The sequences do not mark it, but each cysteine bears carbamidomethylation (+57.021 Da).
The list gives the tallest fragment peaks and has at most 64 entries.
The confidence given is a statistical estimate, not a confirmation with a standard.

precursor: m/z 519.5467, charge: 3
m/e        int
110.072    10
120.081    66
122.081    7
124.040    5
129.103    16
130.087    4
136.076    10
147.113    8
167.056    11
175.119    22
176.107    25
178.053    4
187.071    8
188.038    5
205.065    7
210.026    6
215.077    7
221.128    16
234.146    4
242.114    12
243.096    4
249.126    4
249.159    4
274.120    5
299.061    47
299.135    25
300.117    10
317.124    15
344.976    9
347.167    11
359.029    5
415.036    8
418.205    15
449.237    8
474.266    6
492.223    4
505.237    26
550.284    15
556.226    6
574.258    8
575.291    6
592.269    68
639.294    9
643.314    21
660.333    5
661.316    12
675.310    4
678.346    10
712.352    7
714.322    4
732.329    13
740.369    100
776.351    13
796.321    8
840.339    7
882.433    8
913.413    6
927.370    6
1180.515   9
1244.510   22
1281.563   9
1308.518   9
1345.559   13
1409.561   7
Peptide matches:
1. FTSDEHHFSM[Oxidation]M[Oxidation]R - 0.90
PTMs: oxidation on M10 and oxidation on M11
Molecular formula: C65H93N19O22S2
Precursor error: -0.1 ppm
Intensity explained: 25%
Cleavages seen: 5 of 11
Protein's organism: Saccharomyces cerevisiae
Observed mass: 1555.618 Da
Residues whose order the peaks leave open: S3-H6, H7-F8, S9-M11
Fragment annotation: 175.12 (y1); 556.23 (y4); 840.34 (y6); 1308.52 (y10); 1409.56 (y11); 249.13 (b2); 492.22 (y4-CH4SO); 639.29 (y5-CH4SO); 776.35 (y6-CH4SO); 913.41 (y7-CH4SO); 1244.51 (y10-CH4SO); 1345.56 (y11-CH4SO); 221.13 (a2); 110.07 (H immonium); 120.08 (F immonium)

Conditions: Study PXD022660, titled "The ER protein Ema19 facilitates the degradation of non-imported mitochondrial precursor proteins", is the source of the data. The study covers Chlamydomonas reinhardtii and Saccharomyces cerevisiae. Recorded for this sample: material: cell lysate; medium: full medium with 2% glucose; extract: GFP-Trap co-immunoprecipitation, on-bead tryptic digest. Peptides were produced with trypsin as the protease. The spectra were recorded on Q Exactive HF. Fragment m/z values are singly charged equivalents where a charge could be assigned, and as recorded otherwise.